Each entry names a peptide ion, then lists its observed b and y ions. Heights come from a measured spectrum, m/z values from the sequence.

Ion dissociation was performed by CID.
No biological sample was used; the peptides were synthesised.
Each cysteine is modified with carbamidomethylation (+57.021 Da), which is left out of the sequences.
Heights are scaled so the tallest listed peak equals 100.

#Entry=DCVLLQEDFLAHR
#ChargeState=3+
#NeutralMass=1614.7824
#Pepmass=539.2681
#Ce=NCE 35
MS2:
#1 276.065/14 b2
#2 375.133/8 b3
#3 383.215/2 y3
#4 444.222/1 y7²⁺
#5 488.217/4 b4
#6 508.251/6 y8²⁺
#7 564.793/26 y9²⁺
#8 601.301/2 b5
#9 621.336/78 y10²⁺
#10 670.870/100 y11²⁺

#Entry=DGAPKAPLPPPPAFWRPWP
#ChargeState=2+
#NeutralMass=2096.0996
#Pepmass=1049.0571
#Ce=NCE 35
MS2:
#1 469.241/2 b5
#2 540.278/9 b6
#3 555.304/2 y4
#4 577.301/2 y9²⁺
#5 625.827/2 y10²⁺
#6 674.353/6 y11²⁺
#7 741.383/2 y5
#8 750.414/10 b8
#9 814.940/4 y14²⁺
#10 847.467/4 b9
#11 849.959/4 b16²⁺
#12 878.988/2 y15²⁺
#13 888.452/2 y6
#14 927.514/26 y16²⁺
#15 944.520/3 b10
#16 959.489/5 y7
#17 963.033/5 y17²⁺
#18 991.525/100 b18²⁺
#19 1056.541/1 y8
#20 1153.594/4 y9
#21 1209.663/2 b13
#22 1250.647/6 y10
#23 1347.700/40 y11
#24 1356.731/2 b14
#25 1460.784/3 y12
#26 1557.837/27 y13
#27 1628.874/4 y14

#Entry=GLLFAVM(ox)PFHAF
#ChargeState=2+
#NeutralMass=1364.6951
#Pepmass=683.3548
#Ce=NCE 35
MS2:
#1 284.197/8 b3
#2 374.182/3 y3
#3 431.265/12 b4
#4 432.707/2 y7²⁺
#5 468.226/1 y8²⁺
#6 502.302/13 b5
#7 521.251/1 y4
#8 541.760/11 y9²⁺
#9 565.297/3 b10²⁺
#10 598.302/13 y10²⁺
#11 600.815/8 b11²⁺
#12 601.371/29 b6
#13 618.303/100 y5
#14 654.844/11 y11²⁺
#15 748.406/28 b7
#16 765.339/31 y6
#17 864.407/29 y7
#18 935.444/52 y8
#19 992.527/5 b9
#20 1082.513/22 y9
#21 1129.586/2 b10

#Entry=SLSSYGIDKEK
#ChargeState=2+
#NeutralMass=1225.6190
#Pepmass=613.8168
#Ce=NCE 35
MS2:
#1 201.123/8 b2
#2 276.155/4 y2
#3 288.155/4 b3
#4 404.250/20 y3
#5 426.727/5 y7²⁺
#6 470.243/9 y8²⁺
#7 513.759/100 y9²⁺
#8 519.277/14 y4
#9 538.251/2 b5
#10 570.301/13 y10²⁺
#11 595.272/13 b6
#12 632.361/7 y5
#13 689.383/46 y6
#14 708.356/3 b7
#15 823.383/10 b8
#16 852.446/24 y7
#17 939.478/25 y8
#18 951.478/2 b9
#19 1026.510/55 y9
#20 1080.521/13 b10

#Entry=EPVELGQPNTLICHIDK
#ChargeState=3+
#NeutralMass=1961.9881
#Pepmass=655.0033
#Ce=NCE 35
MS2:
#1 605.816/17 y10²⁺
#2 672.313/1 y5
#3 698.356/100 y12²⁺
#4 754.898/34 y13²⁺
#5 785.397/2 y6
#6 819.419/14 y14²⁺
#7 851.435/1 b15²⁺
#8 868.954/6 y15²⁺
#9 1210.625/2 y10

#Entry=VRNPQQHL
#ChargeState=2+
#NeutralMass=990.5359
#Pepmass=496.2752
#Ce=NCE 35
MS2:
#1 256.177/4 b2
#2 269.161/21 y2
#3 362.198/4 b6²⁺
#4 370.220/11 b3
#5 397.219/2 y3
#6 430.728/100 b7²⁺
#7 446.741/4 y7²⁺
#8 467.272/5 b4
#9 595.331/11 b5
#10 622.331/6 y5
#11 723.390/44 b6
#12 736.374/7 y6
#13 860.449/2 b7

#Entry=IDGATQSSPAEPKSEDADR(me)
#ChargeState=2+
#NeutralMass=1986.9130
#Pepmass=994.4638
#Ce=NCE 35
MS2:
#1 375.199/11 y3
#2 490.226/3 y4
#3 586.283/1 b6
#4 614.794/2 y11²⁺
#5 619.268/2 y5
#6 658.310/2 y12²⁺
#7 673.315/1 b7
#8 701.826/3 y13²⁺
#9 706.300/11 y6
#10 760.347/2 b8
#11 765.855/4 y14²⁺
#12 816.379/11 y15²⁺
#13 834.395/2 y7
#14 857.400/2 b9
#15 880.408/100 y17²⁺
#16 928.437/3 b10
#17 931.448/82 y8
#18 937.922/4 y18²⁺
#19 1057.480/10 b11
#20 1060.491/8 y9
#21 1131.528/5 y10
#22 1154.532/1 b12
#23 1228.580/74 y11
#24 1315.612/22 y12
#25 1402.645/20 y13
#26 1498.702/4 b15
#27 1530.703/1 y14
#28 1613.729/12 b16
#29 1799.793/10 b18

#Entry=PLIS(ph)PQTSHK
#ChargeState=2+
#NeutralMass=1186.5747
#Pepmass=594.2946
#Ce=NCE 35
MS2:
#1 211.144/5 b2
#2 324.228/2 b3
#3 371.204/2 y3
#4 472.251/3 y4
#5 489.226/2 y8²⁺
#6 491.227/2 b4
#7 521.242/2 b9²⁺
#8 545.768/100 y9²⁺
#9 697.363/12 y6
#10 864.361/4 y7
#11 977.445/3 y8
#12 1041.476/1 b9

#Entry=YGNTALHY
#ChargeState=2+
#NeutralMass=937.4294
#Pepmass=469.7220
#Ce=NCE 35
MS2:
#1 182.081/26 y1
#2 221.092/61 b2
#3 319.140/37 y2
#4 335.135/34 b3
#5 359.680/13 y6²⁺
#6 379.185/16 b7²⁺
#7 388.190/8 y7²⁺
#8 432.224/66 y3
#9 436.183/29 b4
#10 503.261/79 y4
#11 507.220/16 b5
#12 604.309/76 y5
#13 620.304/8 b6
#14 718.352/100 y6
#15 757.363/42 b7
#16 775.373/66 y7